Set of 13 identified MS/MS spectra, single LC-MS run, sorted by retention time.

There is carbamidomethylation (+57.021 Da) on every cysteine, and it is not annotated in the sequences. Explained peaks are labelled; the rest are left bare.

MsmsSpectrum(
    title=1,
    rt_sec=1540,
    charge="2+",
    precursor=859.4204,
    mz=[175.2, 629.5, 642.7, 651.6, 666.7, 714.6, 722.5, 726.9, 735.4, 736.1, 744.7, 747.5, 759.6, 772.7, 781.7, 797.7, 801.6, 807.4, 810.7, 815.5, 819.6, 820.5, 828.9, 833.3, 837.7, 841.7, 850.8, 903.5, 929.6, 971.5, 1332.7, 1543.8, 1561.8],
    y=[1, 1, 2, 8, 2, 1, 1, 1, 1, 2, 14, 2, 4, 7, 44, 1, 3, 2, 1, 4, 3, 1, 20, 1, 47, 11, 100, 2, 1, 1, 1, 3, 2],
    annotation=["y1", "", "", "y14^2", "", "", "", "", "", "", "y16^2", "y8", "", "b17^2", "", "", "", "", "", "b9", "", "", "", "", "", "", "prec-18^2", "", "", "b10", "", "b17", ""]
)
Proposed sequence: TEGEGAGGRRGATGGTQR [highly likely]
Modified residues: none; Calculated mass: 1716.8252 Da; Mass error: +0.6 ppm; Bonds covered: 5 of 17; Observed mass: 1716.826 Da

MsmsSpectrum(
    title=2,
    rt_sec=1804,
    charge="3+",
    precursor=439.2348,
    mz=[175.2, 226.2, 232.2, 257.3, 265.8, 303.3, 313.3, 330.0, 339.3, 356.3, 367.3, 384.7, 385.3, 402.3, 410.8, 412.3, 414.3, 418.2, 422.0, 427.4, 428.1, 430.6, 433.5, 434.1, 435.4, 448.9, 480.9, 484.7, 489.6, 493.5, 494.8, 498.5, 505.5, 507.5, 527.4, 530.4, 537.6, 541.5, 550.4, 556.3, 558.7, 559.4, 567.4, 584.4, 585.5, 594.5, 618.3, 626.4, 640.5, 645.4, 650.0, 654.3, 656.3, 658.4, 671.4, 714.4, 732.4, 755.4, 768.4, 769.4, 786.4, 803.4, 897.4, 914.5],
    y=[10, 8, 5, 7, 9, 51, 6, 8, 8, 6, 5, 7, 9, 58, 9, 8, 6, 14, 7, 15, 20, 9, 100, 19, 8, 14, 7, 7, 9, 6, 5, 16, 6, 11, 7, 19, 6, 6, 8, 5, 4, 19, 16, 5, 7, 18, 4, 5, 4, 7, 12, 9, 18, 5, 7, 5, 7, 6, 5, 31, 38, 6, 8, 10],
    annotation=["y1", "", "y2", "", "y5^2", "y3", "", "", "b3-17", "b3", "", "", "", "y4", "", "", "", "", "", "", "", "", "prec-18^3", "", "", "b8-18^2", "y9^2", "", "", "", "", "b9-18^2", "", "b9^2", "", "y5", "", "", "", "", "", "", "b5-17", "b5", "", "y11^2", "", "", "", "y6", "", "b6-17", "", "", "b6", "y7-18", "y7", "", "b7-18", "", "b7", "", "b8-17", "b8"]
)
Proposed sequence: QARPMSDKVAGR [almost certain]
Modified residues: none; Calculated mass: 1314.6827 Da; Mass error: -0.1 ppm; Bonds covered: 9 of 11; Observed mass: 1314.683 Da

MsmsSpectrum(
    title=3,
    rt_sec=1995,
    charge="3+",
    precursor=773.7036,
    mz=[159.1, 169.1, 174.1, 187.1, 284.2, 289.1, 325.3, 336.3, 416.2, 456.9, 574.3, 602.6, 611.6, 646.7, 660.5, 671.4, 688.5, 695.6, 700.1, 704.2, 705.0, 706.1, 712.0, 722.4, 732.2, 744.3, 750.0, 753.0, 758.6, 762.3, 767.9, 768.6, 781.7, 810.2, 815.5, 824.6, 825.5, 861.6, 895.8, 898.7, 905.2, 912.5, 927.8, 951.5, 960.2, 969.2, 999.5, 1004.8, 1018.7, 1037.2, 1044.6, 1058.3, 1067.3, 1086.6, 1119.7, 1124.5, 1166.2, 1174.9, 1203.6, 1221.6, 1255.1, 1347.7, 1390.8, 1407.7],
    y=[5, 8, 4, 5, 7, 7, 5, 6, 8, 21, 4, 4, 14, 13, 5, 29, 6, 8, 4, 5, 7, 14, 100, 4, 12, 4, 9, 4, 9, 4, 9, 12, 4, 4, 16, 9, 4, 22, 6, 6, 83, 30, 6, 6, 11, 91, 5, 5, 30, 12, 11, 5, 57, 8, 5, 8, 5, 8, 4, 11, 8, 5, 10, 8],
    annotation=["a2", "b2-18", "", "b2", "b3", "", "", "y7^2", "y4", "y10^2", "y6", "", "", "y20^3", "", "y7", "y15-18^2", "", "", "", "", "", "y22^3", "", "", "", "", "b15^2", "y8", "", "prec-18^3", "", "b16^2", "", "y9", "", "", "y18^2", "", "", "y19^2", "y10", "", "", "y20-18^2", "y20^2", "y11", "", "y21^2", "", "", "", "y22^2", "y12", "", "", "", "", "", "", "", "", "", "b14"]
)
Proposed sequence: GEPVKSGDRSGYSSPGSPGTPGSR [almost certain]
Modified residues: none; Calculated mass: 2318.0887 Da; Mass error: +0.1 ppm; Bonds covered: 13 of 23; Observed mass: 2318.089 Da

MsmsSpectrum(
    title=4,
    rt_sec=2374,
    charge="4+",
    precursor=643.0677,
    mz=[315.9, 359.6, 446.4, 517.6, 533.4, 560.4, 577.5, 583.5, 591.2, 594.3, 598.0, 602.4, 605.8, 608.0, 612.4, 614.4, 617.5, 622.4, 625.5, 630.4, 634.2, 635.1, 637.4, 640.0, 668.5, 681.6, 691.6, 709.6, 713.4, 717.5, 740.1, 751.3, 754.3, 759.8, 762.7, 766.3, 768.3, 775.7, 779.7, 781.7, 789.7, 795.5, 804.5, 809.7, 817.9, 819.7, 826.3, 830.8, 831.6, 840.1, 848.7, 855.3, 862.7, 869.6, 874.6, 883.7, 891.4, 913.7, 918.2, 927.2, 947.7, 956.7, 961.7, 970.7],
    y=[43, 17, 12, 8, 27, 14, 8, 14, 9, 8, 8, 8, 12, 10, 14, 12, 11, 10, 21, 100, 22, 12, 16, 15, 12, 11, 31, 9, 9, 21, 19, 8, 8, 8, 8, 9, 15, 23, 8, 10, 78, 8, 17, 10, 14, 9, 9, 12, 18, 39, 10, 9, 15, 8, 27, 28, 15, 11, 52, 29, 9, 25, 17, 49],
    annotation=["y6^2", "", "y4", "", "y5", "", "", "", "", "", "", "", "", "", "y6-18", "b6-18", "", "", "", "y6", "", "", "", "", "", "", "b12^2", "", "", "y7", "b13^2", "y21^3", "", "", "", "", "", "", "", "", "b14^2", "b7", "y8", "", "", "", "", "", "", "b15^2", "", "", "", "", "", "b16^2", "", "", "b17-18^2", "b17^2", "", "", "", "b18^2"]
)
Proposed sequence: TDTRGTYSTLREPVTSSSPSSPSR [almost certain]
Modified residues: none; Calculated mass: 2568.2416 Da; Mass error: +0.0 ppm; Bonds covered: 11 of 23; Observed mass: 2568.242 Da

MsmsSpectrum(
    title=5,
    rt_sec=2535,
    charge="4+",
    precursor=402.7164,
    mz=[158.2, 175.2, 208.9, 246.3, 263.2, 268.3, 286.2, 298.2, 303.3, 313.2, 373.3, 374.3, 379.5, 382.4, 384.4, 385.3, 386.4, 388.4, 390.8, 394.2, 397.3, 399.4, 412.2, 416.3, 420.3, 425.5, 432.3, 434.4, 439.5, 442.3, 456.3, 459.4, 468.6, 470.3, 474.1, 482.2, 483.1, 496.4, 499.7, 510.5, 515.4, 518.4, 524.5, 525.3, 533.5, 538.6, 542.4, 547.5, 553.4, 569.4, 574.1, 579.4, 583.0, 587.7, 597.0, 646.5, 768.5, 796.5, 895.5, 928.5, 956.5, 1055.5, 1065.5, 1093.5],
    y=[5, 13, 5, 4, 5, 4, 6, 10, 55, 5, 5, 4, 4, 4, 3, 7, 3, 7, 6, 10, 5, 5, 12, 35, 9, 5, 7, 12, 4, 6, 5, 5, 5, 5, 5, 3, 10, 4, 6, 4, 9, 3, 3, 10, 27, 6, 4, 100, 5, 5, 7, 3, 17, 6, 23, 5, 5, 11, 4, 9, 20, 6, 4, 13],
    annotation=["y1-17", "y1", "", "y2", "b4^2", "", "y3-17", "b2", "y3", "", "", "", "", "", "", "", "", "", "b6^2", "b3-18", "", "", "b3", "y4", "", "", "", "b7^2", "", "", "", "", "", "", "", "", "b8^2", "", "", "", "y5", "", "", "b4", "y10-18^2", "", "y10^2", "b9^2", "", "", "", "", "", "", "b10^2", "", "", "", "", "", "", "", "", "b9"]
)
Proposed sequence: HCNLVRSPEVLGAR [almost certain]
Modified residues: only the fixed ones; Calculated mass: 1606.8362 Da; Mass error: +0.2 ppm; Bonds covered: 11 of 13; Observed mass: 1606.836 Da

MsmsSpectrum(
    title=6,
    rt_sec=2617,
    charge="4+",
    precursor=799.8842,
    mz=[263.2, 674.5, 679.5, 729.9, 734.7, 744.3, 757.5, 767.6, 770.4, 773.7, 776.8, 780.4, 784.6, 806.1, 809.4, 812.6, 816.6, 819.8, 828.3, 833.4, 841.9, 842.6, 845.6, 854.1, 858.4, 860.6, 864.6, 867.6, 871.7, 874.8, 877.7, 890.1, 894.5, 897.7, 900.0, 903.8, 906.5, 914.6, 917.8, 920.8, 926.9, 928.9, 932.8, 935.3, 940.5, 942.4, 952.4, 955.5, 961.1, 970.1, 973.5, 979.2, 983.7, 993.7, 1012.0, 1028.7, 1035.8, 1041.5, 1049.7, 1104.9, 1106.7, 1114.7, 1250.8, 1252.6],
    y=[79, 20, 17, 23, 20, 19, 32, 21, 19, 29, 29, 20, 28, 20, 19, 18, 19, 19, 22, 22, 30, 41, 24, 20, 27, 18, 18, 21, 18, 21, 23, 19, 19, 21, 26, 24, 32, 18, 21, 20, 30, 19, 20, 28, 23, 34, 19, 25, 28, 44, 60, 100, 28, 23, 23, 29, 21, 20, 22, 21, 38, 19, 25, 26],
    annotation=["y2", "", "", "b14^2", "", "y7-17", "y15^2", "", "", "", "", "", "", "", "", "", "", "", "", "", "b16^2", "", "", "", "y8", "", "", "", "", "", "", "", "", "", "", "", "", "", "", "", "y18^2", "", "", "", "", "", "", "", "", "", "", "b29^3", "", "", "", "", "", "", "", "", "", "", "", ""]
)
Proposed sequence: SKVVGSRDNGTDELHSPSATGDKPPQDSAPF [highly likely]
Modified residues: none; Calculated mass: 3195.5069 Da; Mass error: +0.3 ppm; Bonds covered: 5 of 30; Observed mass: 3195.508 Da

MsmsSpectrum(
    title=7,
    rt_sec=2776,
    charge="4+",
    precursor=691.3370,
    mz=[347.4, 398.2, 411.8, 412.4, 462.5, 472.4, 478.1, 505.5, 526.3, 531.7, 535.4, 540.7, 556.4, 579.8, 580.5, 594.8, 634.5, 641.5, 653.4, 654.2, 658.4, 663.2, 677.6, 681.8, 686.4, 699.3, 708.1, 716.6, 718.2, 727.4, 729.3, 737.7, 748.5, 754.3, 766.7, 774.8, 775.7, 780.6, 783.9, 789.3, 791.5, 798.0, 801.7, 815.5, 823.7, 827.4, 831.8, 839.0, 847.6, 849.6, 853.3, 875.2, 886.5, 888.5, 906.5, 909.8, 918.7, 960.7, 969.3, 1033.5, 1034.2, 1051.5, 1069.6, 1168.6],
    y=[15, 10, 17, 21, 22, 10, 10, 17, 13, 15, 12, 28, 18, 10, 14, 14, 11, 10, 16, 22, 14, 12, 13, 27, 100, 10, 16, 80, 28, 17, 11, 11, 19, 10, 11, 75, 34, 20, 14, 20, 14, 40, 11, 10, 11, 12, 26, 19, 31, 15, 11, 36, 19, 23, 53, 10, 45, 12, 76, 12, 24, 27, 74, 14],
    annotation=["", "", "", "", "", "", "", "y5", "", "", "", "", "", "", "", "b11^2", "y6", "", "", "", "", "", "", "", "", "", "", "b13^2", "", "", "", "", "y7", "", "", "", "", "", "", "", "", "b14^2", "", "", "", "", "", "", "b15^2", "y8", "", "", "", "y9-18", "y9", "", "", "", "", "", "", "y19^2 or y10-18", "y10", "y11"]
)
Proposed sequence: KAGKEFIDGQNQDYVYGTNESLGTK [almost certain]
Modified residues: none; Calculated mass: 2761.3195 Da; Mass error: -0.2 ppm; Bonds covered: 9 of 24; Observed mass: 2761.319 Da

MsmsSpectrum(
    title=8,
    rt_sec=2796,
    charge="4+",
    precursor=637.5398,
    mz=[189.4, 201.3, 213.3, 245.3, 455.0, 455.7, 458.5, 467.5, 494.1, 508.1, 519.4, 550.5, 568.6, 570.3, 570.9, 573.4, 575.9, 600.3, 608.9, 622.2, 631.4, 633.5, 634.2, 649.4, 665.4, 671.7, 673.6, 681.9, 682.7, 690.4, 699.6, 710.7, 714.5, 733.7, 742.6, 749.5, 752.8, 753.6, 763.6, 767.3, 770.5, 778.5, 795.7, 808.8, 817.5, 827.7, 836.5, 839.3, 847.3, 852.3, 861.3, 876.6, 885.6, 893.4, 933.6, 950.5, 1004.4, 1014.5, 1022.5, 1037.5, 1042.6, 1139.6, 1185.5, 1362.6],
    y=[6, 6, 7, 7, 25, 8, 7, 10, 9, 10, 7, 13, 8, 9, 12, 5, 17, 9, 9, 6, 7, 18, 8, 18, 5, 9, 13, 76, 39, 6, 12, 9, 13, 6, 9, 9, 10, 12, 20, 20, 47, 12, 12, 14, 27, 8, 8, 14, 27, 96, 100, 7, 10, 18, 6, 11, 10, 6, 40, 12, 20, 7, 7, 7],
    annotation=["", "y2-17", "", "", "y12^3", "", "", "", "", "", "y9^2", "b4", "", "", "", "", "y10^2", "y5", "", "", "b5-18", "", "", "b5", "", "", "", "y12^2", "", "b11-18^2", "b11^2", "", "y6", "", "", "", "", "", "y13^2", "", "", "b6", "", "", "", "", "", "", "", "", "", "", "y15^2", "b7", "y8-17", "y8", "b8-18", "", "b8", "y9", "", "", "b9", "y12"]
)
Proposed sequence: KNFCVEDEYPDLSVHNNHMAK [almost certain]
Modified residues: only the fixed ones; Calculated mass: 2546.1318 Da; Mass error: -0.7 ppm; Bonds covered: 11 of 20; Observed mass: 2546.130 Da

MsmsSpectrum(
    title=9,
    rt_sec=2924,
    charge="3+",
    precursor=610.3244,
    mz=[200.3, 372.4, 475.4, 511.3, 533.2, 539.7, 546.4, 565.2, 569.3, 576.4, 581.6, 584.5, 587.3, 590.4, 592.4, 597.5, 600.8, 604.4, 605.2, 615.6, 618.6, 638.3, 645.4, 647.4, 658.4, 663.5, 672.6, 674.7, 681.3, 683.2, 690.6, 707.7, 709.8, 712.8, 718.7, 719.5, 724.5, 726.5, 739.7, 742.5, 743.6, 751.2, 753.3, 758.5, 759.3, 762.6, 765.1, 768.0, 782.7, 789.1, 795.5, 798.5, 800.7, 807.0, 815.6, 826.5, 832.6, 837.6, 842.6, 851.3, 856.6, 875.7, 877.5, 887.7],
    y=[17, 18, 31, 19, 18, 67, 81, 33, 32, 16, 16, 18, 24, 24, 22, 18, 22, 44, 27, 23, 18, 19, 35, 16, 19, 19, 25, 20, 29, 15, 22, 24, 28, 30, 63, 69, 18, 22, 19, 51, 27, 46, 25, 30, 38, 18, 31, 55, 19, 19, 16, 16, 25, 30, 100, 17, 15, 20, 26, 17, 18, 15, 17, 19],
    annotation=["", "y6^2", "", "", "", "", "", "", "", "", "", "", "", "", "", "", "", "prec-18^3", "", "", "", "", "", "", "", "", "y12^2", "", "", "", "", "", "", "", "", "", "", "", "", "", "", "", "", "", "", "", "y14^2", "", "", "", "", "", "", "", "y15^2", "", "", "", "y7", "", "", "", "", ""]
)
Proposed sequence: AKTNADTDGLVKMLSHK [highly likely]
Modified residues: none; Calculated mass: 1827.9513 Da; Mass error: +0.0 ppm; Bonds covered: 5 of 16; Observed mass: 1827.951 Da

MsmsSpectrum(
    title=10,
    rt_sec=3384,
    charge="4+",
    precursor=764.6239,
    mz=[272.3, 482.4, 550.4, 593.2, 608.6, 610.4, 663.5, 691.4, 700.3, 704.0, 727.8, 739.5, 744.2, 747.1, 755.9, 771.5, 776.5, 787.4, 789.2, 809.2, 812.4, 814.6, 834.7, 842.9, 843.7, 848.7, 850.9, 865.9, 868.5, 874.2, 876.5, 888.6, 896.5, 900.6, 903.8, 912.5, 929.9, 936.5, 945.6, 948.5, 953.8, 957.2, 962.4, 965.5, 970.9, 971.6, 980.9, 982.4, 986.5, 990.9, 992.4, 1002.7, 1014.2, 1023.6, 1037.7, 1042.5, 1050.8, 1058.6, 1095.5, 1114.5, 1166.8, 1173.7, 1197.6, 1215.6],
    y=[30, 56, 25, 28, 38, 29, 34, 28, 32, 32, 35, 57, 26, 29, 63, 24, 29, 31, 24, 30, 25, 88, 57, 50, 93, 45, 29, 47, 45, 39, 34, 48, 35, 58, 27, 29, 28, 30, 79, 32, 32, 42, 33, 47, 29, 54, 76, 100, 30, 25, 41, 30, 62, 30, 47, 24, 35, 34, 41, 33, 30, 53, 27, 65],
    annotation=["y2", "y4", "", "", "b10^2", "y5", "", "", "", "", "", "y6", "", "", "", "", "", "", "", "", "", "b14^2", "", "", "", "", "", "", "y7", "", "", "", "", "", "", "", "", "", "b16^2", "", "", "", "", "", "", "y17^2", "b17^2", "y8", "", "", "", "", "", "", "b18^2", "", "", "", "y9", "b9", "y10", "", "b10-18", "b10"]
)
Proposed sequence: IRHFSQSEETPSEVFDALNEEQPLPR [almost certain]
Modified residues: none; Calculated mass: 3054.4683 Da; Mass error: -0.6 ppm; Bonds covered: 11 of 25; Observed mass: 3054.466 Da

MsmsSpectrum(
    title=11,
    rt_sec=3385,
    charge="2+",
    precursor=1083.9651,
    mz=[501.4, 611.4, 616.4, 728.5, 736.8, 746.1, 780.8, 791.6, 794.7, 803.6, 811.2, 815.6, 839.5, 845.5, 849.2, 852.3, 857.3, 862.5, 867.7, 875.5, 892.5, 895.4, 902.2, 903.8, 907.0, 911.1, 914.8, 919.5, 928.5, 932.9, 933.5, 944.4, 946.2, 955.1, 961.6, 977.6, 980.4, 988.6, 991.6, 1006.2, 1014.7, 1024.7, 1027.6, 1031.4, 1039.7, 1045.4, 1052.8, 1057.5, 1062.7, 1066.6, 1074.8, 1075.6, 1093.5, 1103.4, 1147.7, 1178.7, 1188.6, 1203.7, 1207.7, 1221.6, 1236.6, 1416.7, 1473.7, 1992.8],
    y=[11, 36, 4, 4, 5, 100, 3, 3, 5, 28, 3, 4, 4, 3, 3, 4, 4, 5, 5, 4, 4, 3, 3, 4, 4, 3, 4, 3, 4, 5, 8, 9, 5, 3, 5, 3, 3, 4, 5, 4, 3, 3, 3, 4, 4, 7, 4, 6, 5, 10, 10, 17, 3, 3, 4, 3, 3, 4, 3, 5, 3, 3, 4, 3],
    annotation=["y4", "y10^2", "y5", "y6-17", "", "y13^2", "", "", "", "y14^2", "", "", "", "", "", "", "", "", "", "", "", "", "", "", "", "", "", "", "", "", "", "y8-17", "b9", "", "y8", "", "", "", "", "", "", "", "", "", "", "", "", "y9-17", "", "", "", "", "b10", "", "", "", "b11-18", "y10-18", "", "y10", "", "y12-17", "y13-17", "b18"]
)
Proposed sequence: [+42.0106]-MEGSDDGPDFLSEEDRGLR [almost certain]
Modified residues: acetylation on the N-terminus; Calculated mass: 2165.9171 Da; Mass error: -0.7 ppm; Bonds covered: 8 of 18; Observed mass: 2165.916 Da

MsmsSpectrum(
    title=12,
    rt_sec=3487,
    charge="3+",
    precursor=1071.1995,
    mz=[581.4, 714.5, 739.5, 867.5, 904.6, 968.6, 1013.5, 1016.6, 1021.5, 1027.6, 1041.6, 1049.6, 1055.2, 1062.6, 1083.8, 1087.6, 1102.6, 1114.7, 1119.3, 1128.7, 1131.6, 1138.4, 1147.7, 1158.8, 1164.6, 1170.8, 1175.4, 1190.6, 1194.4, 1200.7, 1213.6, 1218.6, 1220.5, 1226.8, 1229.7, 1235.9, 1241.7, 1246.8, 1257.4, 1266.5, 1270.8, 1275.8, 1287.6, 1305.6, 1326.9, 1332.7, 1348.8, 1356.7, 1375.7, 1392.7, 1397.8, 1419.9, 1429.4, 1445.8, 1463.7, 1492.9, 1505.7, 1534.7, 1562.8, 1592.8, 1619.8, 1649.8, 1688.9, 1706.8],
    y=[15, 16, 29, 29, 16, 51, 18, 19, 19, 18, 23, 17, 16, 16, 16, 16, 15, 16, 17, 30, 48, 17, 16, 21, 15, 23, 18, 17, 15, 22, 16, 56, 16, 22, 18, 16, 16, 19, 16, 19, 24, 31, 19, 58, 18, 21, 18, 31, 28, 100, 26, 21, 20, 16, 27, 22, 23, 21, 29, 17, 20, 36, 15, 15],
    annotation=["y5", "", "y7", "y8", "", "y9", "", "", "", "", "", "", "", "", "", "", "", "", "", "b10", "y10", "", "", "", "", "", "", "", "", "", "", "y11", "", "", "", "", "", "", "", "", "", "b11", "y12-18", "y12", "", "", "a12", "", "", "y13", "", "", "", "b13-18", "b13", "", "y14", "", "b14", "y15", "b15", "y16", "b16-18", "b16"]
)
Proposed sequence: LLEGEETRLSFTSVGSLSSSYTQSATTFGR [almost certain]
Modified residues: none; Calculated mass: 3210.5681 Da; Mass error: +2.7 ppm; Bonds covered: 14 of 29; Observed mass: 3210.577 Da

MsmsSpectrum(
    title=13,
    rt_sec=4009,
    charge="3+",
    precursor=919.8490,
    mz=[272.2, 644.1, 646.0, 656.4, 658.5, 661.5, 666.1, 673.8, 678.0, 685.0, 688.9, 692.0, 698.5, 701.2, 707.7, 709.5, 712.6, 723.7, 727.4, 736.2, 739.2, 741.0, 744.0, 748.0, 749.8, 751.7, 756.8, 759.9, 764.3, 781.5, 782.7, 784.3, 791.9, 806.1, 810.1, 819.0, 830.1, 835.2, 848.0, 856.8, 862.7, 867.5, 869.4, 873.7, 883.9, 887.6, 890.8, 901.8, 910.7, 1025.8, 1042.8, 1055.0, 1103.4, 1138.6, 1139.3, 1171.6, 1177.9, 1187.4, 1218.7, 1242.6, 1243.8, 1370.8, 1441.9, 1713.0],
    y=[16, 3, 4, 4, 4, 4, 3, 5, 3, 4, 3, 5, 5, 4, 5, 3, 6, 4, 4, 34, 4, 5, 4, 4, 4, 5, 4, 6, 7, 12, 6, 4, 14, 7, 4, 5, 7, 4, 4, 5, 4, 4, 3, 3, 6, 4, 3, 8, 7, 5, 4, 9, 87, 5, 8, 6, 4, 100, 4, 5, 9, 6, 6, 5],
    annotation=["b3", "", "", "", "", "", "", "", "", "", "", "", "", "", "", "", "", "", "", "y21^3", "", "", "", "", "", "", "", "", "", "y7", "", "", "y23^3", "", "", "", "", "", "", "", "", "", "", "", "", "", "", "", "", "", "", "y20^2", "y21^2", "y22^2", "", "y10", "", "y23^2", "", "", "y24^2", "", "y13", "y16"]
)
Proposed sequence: TGIIPAPGPIQSAIAKAENFPELAPVR [almost certain]
Modified residues: none; Calculated mass: 2756.5225 Da; Mass error: +1.0 ppm; Bonds covered: 9 of 26; Observed mass: 2756.525 Da

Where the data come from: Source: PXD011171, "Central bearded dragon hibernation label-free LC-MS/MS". Species of origin: Pogona vitticeps. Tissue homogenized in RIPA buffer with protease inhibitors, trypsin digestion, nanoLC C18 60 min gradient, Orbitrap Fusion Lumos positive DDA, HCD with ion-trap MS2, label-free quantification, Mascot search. The protease used was trypsin. Data acquired on Orbitrap Fusion Lumos. MS2 resolution: low (0.5 m/z tolerance).